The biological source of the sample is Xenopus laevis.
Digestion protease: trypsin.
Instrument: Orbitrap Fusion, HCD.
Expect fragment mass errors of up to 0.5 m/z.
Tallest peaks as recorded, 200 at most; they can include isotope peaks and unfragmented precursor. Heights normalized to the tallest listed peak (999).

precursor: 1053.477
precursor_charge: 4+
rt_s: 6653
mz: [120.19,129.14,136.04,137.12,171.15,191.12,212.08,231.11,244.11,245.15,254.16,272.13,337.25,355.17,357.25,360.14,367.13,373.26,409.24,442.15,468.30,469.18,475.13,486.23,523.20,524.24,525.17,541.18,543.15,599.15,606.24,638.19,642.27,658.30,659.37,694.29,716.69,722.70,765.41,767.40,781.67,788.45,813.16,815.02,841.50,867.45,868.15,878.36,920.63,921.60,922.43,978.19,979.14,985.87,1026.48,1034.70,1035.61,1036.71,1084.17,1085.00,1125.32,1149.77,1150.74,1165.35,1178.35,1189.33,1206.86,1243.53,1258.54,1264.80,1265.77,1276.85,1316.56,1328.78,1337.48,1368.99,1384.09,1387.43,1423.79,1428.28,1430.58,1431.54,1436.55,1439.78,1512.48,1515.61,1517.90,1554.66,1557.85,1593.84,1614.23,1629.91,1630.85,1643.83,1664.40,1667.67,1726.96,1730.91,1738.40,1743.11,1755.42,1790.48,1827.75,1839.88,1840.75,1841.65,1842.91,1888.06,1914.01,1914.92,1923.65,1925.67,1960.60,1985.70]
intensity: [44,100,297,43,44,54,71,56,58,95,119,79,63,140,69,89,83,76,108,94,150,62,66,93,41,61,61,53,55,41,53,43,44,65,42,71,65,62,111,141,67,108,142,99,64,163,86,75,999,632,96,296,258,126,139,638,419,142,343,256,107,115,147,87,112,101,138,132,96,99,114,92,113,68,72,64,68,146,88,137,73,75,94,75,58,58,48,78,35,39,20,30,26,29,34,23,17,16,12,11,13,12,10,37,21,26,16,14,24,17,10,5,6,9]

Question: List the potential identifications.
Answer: {"LGTITPDGGDVYSYDEDDMVLDPNLAEHLSHFGIDMMK": "confident, 99%"}

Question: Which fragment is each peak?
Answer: [(120.19, "imm F"), (129.14, "y1-H2O"), (136.04, "imm Y"), (171.15, "b2"), (244.11, "a3"), (254.16, "b3-H2O"), (272.13, "b3"), (357.25, "a4"), (367.13, "b4-H2O"), (409.24, "y3"), (468.30, "b5-H2O"), (469.18, "b5-H2O iso1"), (486.23, "b5"), (524.24, "y4"), (658.30, "y11++"), (694.29, "y6"), (815.02, "y14++"), (841.50, "y7"), (920.63, "y16++"), (978.19, "y17++ or y8"), (1026.48, "b11"), (1034.70, "y18++"), (1084.17, "y19++"), (1149.77, "y20++"), (1178.35, "y10"), (1189.33, "b12"), (1206.86, "y21++"), (1258.54, "b13-H2O"), (1264.80, "y22++"), (1384.09, "b26++"), (1515.61, "y13"), (1554.66, "b15"), (1839.88, "y16"), (1840.75, "y16 iso1")]

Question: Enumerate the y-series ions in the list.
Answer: y3, y4, y6, y7, y10, y11, y13, y14, y16, y18, y19, y20, y21 and y22.

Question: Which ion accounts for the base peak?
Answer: For m/z 920.63, the assignment is y16++: the last 16 residues (PNLAEHLSHFGIDMMK), charge 2+.